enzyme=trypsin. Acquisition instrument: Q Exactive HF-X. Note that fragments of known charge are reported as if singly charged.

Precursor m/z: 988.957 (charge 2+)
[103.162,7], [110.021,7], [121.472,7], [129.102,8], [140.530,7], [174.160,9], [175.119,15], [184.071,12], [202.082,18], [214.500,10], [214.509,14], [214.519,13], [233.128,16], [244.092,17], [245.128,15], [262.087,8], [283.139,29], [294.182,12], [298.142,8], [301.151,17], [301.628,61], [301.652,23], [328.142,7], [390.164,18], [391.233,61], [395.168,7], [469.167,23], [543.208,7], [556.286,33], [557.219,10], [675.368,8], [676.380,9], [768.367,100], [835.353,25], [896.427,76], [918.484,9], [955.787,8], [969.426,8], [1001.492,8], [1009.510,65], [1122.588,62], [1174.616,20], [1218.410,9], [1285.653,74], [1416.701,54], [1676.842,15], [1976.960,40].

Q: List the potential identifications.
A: GGETSEMYLIQPDSFFR 99%

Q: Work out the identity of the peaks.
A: {"y1": 175.119, "b3": 244.092, "b6-H2O": 543.208, "y4": 556.286, "y6": 768.367, "y7": 896.427, "y8": 1009.510, "y9": 1122.588, "y10": 1285.653, "y11": 1416.701}

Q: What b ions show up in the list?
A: b3.

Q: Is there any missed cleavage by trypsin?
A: No, none.

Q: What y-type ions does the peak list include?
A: y1, y4, y6, y7, y8, y9, y10 and y11.